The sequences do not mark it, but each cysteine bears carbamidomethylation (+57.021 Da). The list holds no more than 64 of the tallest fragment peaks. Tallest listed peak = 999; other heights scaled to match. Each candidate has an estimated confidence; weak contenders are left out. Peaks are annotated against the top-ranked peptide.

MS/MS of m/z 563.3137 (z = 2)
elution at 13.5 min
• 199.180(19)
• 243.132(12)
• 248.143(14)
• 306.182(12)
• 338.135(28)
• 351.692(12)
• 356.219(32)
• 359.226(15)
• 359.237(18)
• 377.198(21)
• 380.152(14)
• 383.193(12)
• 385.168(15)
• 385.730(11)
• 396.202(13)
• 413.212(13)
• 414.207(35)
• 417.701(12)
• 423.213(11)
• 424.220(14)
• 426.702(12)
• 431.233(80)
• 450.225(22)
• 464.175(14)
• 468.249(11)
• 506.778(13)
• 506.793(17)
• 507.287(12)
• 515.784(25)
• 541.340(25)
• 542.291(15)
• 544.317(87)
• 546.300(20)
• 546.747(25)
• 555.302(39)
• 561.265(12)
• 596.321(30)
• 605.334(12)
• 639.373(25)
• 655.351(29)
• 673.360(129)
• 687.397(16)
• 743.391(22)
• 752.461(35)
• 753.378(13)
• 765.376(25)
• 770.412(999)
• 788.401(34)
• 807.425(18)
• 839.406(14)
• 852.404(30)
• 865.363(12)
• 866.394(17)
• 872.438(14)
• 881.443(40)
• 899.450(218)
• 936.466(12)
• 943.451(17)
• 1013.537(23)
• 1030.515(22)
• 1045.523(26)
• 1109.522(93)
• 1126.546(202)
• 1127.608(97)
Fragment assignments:
| m/z | ion |
|---|---|
| 431.233 | y3 +QQR |
| 544.317 | y4 +I |
| 673.360 | y5 +E |
| 770.412 | y6 +P |
| 899.450 | y7 +E |
| 450.225 | y7++ |
| 506.778 | y8++ +L |
| 356.219 | b3 +LLE |
| 414.207 | y3-NH3 |
| 655.351 | y5-H2O |
| 753.378 | y6-NH3 |
| 377.198 | y6-NH3++ |
| 881.443 | y7-H2O |
| 199.180 | a2 |
| 243.132 | LE internal |
Peptide call: LLEPEIQQR - 0.99
Modified residues: none; Monoisotopic mass: 1124.6190 Da; Bond coverage: 6 of 8; Source protein: histidine kinase (Amuc_0311, B2UMU7); Location: 239-247; Taxon: Akkermansia muciniphila; Observed mass: 1124.613 Da; Residues whose order the peaks leave open: Q7-R9

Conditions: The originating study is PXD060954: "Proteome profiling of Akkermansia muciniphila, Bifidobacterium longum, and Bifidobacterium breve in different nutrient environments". Derived from Akkermansia muciniphila ATCC BAA-835. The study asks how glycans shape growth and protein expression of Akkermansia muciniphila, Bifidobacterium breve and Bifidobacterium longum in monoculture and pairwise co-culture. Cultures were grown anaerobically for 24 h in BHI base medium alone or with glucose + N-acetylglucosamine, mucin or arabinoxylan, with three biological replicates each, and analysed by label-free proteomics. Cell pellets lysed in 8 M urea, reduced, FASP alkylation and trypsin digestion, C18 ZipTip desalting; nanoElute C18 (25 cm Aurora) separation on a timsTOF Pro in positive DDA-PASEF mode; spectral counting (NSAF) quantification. Recorded for this sample: strain: ATCC BAA-835; treatment: monoculture; medium: BHI base medium; material: cell pellet; time: 24 h. Cleaved with trypsin. The mass spectrometer was timsTOF Pro.